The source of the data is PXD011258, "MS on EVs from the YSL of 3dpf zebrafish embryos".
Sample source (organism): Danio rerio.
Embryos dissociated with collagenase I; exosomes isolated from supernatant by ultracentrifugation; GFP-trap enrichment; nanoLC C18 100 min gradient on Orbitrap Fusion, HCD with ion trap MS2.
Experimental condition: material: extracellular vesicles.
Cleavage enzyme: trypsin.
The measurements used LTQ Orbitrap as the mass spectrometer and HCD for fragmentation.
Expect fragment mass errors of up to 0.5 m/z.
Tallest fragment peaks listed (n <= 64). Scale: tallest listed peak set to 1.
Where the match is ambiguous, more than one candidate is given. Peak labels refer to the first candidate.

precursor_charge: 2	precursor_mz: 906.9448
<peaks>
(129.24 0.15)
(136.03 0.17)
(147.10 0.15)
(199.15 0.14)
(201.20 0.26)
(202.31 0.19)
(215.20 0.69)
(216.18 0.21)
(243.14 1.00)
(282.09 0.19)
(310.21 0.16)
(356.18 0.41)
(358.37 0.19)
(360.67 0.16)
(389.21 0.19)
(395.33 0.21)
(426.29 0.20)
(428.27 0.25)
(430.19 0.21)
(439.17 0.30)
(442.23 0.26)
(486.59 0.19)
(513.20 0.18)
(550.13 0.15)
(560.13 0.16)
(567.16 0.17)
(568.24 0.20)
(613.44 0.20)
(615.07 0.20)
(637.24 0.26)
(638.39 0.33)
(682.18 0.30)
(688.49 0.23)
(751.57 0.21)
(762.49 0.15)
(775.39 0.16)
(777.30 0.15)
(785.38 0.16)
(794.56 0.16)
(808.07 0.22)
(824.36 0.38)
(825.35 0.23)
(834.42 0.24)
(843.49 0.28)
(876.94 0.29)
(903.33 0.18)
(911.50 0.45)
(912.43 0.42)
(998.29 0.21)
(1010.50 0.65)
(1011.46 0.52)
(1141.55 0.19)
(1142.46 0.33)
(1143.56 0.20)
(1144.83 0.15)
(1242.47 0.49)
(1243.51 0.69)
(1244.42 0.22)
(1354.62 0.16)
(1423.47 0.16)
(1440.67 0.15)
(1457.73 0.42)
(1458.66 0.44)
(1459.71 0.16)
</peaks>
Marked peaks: 147.10 y(1) +K; 310.21 y(2) +Y; 439.17 y(3) +E; 567.16 y(4) +Q; 638.39 y(5) +A; 824.36 y(6) +W; 911.50 y(7) +S; 1010.50 y(8) +V; 1141.55 y(9) +M; 1242.47 y(10) +T; 1457.73 y(12) +SQ; 243.14 b(2) +EL; 356.18 b(3) +I; 129.24 y(1)-H2O; 1440.67 y(12)-NH3; 785.38 b(7)-H2O; 215.20 a(2); 136.03 imm. Y; 825.35 y(6) isotope; 1011.46 y(8) isotope; 1458.66 y(12) isotope
Best hit: ELISQTMVSWAQEYK [high]
Chemical formula: C81H125N19O26S
Organism: Danio rerio
Order taken from the database: E1-L2, S4-Q5